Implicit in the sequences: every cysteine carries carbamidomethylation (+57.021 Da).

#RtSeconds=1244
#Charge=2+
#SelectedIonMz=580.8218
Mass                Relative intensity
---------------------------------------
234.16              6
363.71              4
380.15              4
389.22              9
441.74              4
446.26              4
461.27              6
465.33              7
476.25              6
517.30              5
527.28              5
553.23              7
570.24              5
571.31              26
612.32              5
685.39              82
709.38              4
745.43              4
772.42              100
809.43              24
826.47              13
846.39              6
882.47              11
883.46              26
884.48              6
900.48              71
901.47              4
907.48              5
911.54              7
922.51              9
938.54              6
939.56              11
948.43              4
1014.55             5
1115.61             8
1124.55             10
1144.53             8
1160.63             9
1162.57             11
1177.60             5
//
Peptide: FIQSPAADIAK 0.99
PTMs: none; Chemical formula: C53H85N13O16; Precursor error: +4.6 ppm; Cleavages seen: 5 of 10; Precursor neutral mass: 1159.629 Da; Residues whose order the peaks leave open: F1-I2, P5-A6, D8-K11
Identified fragments: 389.22 -> b3; 441.74 -> y9-H2O^2; 446.26 -> y4; 476.25 -> b4; 517.30 -> y5; 571.31 -> y6-NH3; 685.39 -> y7; 772.42 -> y8; 882.47 -> y9-H2O; 883.46 -> y9-NH3; 900.48 -> y9; 1160.63 -> precursor

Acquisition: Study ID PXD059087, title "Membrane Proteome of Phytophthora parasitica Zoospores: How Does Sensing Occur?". The sample was taken from Phytophthora nicotianae. The sample: material: zoospore flagella membrane fraction; time: zoospore stage; medium: V8 liquid medium, then 2% water agar for 7 days, zoospores released in water; extract: membrane-enriched (Mem-PER), SDS-PAGE gel band in-gel tryptic digest. Proteolysis was carried out with trypsin. Spectra were acquired on timsTOF Pro.